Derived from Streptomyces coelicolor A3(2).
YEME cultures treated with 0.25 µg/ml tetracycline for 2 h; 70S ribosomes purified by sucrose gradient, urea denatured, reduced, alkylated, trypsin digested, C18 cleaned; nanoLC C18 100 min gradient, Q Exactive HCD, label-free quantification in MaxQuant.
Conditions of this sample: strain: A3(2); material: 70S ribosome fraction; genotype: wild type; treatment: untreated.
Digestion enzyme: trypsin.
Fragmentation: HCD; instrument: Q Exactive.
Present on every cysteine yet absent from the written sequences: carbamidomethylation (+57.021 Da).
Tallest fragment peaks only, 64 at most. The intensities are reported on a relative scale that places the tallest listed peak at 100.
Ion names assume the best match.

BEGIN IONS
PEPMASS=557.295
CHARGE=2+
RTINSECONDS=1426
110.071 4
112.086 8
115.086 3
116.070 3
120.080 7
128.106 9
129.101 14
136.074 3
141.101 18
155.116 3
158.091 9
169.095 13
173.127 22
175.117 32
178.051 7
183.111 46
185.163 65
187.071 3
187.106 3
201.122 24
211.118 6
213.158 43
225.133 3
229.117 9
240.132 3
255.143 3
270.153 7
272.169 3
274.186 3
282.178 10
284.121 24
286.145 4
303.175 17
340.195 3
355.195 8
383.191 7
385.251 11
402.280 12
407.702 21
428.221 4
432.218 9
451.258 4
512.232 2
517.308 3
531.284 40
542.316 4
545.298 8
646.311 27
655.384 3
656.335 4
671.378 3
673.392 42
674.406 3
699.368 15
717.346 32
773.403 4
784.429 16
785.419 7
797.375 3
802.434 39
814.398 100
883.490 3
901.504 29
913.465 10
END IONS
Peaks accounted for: 112.086: imm R-17, 141.101: int. PA-28, 158.091: y1-17, 169.095: int. PA, 173.127: a2, 175.117: y1, 183.111: b2-18, 187.071: int. AD, 201.122: b2, 229.117: int. VE, 282.178: b3-18, 284.121: int. PAD, 286.145: y3-17, 303.175: y3, 383.191: int. VPAD, 407.702: y8^2, 432.218: y4, 512.232: int. PADVE, 531.284: y5, 646.311: y6, 717.346: y7, 797.375: y8-17, 814.398: y8, 913.465: y9
First choice: VTVPADVEAGR
Est. probability: 99%
Alternative assignments: none
Modified residues: none
Elemental formula: C47H80N14O17
Theoretical neutral mass: 1112.5826 Da
Intensity explained: 54%
Bonds covered: 8 of 10
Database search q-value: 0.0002
From protein: RNA helicase (SCO5166, Q9FBJ2)
Residues: 34-44
Taxon: Streptomyces coelicolor
Precursor neutral mass: 1112.575 Da